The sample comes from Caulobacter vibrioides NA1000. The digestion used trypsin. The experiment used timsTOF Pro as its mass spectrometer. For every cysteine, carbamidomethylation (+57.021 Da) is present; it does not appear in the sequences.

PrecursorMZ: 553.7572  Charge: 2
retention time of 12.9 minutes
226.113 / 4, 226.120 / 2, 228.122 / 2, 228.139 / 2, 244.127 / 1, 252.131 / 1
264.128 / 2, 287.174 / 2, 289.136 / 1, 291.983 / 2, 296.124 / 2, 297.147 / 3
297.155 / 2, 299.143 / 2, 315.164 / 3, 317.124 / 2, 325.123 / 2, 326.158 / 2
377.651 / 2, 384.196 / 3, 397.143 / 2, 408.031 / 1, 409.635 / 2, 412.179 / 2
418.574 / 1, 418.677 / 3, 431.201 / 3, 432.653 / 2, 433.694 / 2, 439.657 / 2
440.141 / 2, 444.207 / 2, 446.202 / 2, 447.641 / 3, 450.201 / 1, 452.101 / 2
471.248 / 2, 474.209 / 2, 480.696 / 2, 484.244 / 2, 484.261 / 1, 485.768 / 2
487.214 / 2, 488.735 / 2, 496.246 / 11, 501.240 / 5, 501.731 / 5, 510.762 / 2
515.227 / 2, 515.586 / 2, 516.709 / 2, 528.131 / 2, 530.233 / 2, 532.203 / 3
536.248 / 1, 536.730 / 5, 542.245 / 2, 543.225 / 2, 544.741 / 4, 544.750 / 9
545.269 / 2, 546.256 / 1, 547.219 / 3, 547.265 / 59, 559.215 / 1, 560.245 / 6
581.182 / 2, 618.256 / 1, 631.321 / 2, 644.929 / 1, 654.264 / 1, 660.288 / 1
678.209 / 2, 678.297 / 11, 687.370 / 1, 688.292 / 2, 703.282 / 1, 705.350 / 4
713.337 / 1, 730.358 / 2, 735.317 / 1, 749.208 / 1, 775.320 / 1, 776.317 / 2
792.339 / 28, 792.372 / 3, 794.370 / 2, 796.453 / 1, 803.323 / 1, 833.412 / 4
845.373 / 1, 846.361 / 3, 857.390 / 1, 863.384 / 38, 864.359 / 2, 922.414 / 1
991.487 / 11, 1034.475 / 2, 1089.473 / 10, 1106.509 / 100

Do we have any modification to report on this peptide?
Negative.

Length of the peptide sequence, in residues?
Length: 10 residues.

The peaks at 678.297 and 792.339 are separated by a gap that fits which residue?
A difference of 114.042 is observed; it matches asparagine (N), residue mass 114.043.

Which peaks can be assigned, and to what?
b2-H2O: 226.120
b2: 244.127
a3: 287.174
y2-NH3: 289.136
b3-H2O: 297.155
b3: 315.164
internal-ANM: 317.124
b4-NH3: 412.179
y9++: 496.246
y5-NH3: 530.233
b5-H2O: 542.245
b5-NH3: 543.225
parent-H2O++: 544.750
y5: 547.265
b5: 560.245
y6-H2O: 660.288
y6: 678.297
y7-NH3: 775.320
y7: 792.339
y8-H2O: 845.373
y8-NH3: 846.361
y8: 863.384
y9: 991.487

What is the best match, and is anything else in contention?
DKANMPGSMR
Reliability: confident, 99%

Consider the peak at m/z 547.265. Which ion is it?
Peak at m/z 547.265, assigned y5: the last 5 residues (PGSMR), charge 1+.

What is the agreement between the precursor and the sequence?
Calculated m/z: 553.7577; error: -0.9 ppm.

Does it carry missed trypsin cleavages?
Yes, 1: after K2.

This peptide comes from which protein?
Glutamate synthase (NADPH) small chain GltD (gltD, A0A0H3CCY2), residues 323 to 332.